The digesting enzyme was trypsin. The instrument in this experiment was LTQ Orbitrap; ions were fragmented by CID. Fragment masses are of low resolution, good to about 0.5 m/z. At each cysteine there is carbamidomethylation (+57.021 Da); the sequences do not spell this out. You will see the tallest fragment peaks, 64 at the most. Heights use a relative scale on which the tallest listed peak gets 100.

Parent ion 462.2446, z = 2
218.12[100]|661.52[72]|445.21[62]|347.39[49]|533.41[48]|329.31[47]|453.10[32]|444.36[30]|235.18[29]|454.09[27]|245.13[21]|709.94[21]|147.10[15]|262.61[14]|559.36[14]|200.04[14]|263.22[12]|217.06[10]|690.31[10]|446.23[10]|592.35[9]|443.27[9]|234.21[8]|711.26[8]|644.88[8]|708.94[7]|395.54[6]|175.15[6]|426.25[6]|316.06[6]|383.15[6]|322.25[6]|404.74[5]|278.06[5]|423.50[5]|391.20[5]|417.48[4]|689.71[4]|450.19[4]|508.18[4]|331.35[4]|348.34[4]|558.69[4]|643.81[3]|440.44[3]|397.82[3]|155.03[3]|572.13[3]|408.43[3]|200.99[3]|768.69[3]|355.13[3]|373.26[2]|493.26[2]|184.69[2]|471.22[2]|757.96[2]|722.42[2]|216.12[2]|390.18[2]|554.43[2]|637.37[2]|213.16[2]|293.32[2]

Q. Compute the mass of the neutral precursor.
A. In daltons, 922.475, from (m/z − 1.00728) × 2.

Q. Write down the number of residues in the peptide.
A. It has 8 residues.

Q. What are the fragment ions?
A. 147.10 is y1, 217.06 is y2-NH3, 234.21 is y2, 235.18 is a2, 245.13 is b2-H2O, 263.22 is b2, 329.31 is y3-H2O, 347.39 is y3, 373.26 is b3-H2O, 391.20 is b3, 453.10 is p-H2O++, 533.41 is y5, 559.36 is b5-H2O, 661.52 is y6, 690.31 is b6

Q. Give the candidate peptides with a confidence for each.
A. DFQSVISK [0.99]

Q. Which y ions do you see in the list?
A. y1, y2, y3, y5 and y6.

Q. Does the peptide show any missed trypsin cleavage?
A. Zero.

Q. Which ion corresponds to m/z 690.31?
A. The m/z 690.31 peak is b6, meaning the first 6 residues (DFQSVI), charge 1+.

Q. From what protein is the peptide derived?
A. Tryptophan synthase beta chain (trpB_1, A0A1F2PL28, Acetobacterium wieringae), residues 201 to 208; number of other genes with the same peptide: 1.